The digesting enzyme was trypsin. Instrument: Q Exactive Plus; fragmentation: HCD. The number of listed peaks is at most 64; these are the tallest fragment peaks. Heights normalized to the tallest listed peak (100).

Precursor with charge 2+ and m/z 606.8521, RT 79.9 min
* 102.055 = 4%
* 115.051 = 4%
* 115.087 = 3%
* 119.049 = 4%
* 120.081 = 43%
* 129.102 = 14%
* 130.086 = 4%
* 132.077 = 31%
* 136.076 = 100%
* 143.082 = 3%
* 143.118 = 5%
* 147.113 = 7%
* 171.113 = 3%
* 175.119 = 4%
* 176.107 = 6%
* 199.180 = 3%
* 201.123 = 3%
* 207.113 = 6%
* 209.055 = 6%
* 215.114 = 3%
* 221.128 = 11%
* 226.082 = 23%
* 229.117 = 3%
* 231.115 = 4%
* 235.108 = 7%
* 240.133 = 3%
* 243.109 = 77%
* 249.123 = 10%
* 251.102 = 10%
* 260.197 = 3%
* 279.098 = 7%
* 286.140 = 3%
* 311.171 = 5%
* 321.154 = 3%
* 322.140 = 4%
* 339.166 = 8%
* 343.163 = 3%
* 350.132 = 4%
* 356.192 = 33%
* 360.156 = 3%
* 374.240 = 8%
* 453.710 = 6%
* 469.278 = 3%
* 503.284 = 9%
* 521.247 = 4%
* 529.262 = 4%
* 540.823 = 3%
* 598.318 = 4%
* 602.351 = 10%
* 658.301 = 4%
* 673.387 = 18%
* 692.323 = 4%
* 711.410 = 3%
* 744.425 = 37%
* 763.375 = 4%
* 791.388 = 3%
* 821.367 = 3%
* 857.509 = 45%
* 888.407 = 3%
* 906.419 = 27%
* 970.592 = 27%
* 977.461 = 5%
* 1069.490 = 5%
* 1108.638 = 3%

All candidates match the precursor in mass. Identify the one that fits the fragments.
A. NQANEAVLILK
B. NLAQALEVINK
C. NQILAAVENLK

C, NQILAAVENLK.

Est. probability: 99%
Marked peaks:
- 102.055: Imm-E
- 115.087: internal-AA-CO
- 129.102: y1-H2O
- 130.086: y1-NH3
- 143.082: internal-AA
- 143.118: internal-AV-CO
- 147.113: y1
- 171.113: internal-AV
- 201.123: internal-VE-CO
- 215.114: a2
- 226.082: b2-NH3
- 229.117: internal-VE
- 243.109: b2
- 260.197: y2
- 339.166: b3-NH3
- 343.163: internal-VEN
- 356.192: b3
- 374.240: y3
- 469.278: b4
- 503.284: y4
- 540.823: y10-H2O++
- 602.351: y5
- 673.387: y6
- 744.425: y7
- 857.509: y8
- 970.592: y9